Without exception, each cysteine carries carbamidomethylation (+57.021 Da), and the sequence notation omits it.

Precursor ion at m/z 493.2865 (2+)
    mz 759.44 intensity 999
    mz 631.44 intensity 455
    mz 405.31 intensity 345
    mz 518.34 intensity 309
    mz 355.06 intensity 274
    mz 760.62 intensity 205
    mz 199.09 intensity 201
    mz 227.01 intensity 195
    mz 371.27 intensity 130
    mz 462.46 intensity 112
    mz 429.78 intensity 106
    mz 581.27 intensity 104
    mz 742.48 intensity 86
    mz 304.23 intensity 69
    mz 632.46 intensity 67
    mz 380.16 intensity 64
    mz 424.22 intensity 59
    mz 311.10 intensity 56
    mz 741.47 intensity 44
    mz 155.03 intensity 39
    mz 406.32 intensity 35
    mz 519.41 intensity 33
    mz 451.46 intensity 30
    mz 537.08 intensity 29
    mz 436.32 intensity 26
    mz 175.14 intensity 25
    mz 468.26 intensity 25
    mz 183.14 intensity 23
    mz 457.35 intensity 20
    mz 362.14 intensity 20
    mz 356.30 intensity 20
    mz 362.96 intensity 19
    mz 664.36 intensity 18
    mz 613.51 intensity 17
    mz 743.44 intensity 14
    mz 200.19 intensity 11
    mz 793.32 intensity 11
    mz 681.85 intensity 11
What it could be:
  (+26)-TVQLLTER 70%
What each peak is: 175.14 y1 | 199.09 a2 | 227.01 b2 | 304.23 y2 | 355.06 b3 | 371.27 y6-H2O²⁺ | 380.16 y6²⁺ | 405.31 y3 | 406.32 y3 iso1 | 429.78 y7²⁺ | 451.46 b4-NH3 | 468.26 b4 | 518.34 y4 | 519.41 y4 iso1 | 581.27 b5 | 631.44 y5 | 632.46 y5 iso1 | 741.47 y6-H2O | 742.48 y6-NH3 | 743.44 y6-NH3 iso1 | 759.44 y6 | 760.62 y6 iso1

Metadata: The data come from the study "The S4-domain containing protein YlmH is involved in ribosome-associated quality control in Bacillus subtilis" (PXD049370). organism=Bacillus subtilis subsp. subtilis str. 168. Digestion was done with trypsin. Which instrument? Q Exactive Plus. Low-resolution MS/MS; allow 0.5 m/z on fragment masses.